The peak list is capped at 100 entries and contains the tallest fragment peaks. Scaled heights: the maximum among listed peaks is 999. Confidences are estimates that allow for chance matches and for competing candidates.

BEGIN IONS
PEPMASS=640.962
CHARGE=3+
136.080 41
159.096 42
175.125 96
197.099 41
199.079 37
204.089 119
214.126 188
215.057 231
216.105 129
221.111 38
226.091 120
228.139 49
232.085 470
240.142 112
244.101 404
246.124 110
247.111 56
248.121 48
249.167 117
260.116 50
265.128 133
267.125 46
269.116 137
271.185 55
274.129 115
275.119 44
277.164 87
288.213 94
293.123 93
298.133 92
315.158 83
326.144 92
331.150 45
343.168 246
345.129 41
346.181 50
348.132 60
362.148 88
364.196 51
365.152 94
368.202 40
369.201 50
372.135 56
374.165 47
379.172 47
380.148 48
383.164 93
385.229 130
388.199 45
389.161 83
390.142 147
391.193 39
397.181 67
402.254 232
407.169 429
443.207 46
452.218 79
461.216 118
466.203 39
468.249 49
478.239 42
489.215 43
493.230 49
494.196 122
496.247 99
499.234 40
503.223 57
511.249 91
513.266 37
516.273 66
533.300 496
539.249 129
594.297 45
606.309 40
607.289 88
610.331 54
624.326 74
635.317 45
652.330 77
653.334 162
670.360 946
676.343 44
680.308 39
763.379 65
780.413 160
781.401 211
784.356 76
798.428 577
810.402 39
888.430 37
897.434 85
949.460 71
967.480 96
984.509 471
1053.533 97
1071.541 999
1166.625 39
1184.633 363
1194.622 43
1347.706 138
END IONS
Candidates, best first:
* AC(cam)VNEYLSWQHMNLR | 99%
Modified residues: carbamidomethylation on C2
Elemental formula: C83H125N25O24S2
Intensity explained: 73%
From protein: glutathione transferase (gstt1a, A0A671X715)
Precursor neutral mass: 1919.864 Da
Order taken from the database: A1-C2, N4-E5
What each peak is: {"immonium Y": 136.08, "immonium W": 159.10, "y1": 175.13, "a2": 204.09, "VN internal": 214.13, "NE-CO internal": 216.11, "NE-H2O internal": 226.09, "NL internal": 228.14, "b2": 232.09, "NE internal": 244.10, "YL-CO internal": 249.17, "C(cam)V internal": 260.12, "EY-CO internal": 265.13, "HM internal": 269.12, "y2-NH3": 271.19, "SW internal": 274.13, "YL internal": 277.16, "y2": 288.21, "EY internal": 293.12, "WQ internal": 315.16, "b3": 331.15, "VNE internal": 343.17, "YLS-H2O internal": 346.18, "YLS internal": 364.20, "C(cam)VN internal": 374.17, "HMN internal": 383.16, "y3-NH3": 385.23, "NEY-H2O internal": 389.16, "y6-NH3^2+": 391.19, "QHM internal": 397.18, "y3": 402.25, "NEY internal": 407.17, "WQH internal": 452.22, "HMNL internal": 496.25, "y4-NH3": 516.27, "y4": 533.30, "SWQH internal": 539.25, "precursor-NH3^3+": 635.32, "y5-NH3": 653.33, "y5": 670.36, "y6-NH3": 781.40, "y6": 798.43, "y7-NH3": 967.48, "y7": 984.51, "y8-H2O": 1053.53, "y8": 1071.54, "y9-H2O": 1166.63, "y9": 1184.63, "y10": 1347.71}

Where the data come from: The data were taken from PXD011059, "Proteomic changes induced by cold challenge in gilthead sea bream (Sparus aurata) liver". The sample was taken from Sparus aurata. Experimental condition: material: liver (pool of three fish); time: t1 (end of 4-week cooling to 11 °C); medium: experimental feed formulation; setting: recirculating aquaculture system tanks; extract: urea/thiourea/CHAPS protein extract, filter-aided tryptic digest. Cleaved with trypsin. Data acquired on Q-Tof Ultima.